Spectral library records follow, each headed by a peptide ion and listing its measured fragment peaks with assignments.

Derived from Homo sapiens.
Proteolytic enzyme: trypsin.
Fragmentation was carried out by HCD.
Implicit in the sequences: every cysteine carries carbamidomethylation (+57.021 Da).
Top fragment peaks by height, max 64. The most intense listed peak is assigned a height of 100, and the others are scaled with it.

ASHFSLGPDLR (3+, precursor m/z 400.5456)
110.072 14 immonium H
120.081 31 immonium F
127.087 10 internal GP-CO
129.103 7
136.076 8
147.113 4
155.082 5 internal GP
158.093 3 y1-NH3
175.120 16 y1
187.145 4
199.181 14
201.124 5 internal SL
213.088 4 internal PD
217.135 3
225.099 5 internal SH
249.161 4
250.646 49 y4 2+
260.116 4
270.110 4 internal GPD
271.177 5 y2-NH3
278.126 5 b3-H2O
279.157 10 y5 2+
285.135 6 internal HF
288.204 100 y2
290.650 3
294.182 6
296.136 13 b3
299.162 8
299.655 8
308.167 13
317.220 4
336.145 3
336.679 4
346.188 5
354.157 3 internal SHF-H2O
364.198 6
372.168 6 internal SHF
391.236 7
403.232 46 y3
415.209 4 a4
441.189 3
443.205 7 b4
459.200 4 internal SHFS
473.310 3
483.261 3 y4-NH3
500.285 29 y4
512.227 11 b5-H2O
518.225 3
522.295 3
530.237 19 b5
540.286 3
557.306 41 y5
572.354 31
573.348 11
586.393 6
587.260 5
587.355 5
625.315 3 b6-H2O
629.316 4
647.272 5
682.331 3 b7-H2O
685.442 5
700.345 6 b7
701.433 6
How sure: near certain, 99%